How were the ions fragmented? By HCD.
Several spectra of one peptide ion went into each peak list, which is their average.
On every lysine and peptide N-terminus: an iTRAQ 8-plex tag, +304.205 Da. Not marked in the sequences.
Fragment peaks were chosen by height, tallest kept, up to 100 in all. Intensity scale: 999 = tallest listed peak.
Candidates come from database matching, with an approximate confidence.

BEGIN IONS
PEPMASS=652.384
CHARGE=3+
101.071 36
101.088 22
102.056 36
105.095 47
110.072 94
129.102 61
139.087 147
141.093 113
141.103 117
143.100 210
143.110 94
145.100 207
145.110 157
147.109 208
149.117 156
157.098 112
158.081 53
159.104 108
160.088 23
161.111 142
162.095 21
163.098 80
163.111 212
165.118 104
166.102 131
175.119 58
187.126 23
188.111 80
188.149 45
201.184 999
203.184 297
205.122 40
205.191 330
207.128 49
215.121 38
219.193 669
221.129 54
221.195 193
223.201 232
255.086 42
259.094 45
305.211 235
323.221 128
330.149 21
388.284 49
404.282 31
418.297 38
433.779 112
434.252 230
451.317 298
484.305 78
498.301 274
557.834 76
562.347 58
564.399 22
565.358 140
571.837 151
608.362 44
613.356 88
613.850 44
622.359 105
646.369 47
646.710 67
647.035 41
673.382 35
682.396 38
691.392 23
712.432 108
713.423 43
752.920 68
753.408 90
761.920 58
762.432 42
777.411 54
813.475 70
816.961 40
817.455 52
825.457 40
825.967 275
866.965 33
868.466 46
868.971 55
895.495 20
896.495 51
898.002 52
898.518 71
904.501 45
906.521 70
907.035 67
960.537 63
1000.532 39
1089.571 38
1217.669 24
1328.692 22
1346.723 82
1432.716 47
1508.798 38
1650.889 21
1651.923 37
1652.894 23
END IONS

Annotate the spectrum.
m/z 102.056: immonium E
m/z 305.211: cleaved tag
m/z 433.779: b2++
m/z 434.252: b1
m/z 451.317: y1
m/z 498.301: b3++
m/z 565.358: y2
m/z 571.837: b4++
m/z 613.356: b5-H2O++
m/z 613.850: b5-NH3++
m/z 622.359: b5++
m/z 646.369: precursor-H2O+++
m/z 646.710: precursor-NH3+++
m/z 647.035: precursor-NH3+++ isotope
m/z 712.432: y3
m/z 752.920: b7++
m/z 813.475: y4
m/z 960.537: y5
m/z 1089.571: y6

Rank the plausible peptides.
EKEFTFNK
ID confidence: confident, 99%

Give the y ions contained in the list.
y1, y2, y3, y4, y5 and y6.

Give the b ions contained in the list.
b1, b2, b3, b4, b5 and b7.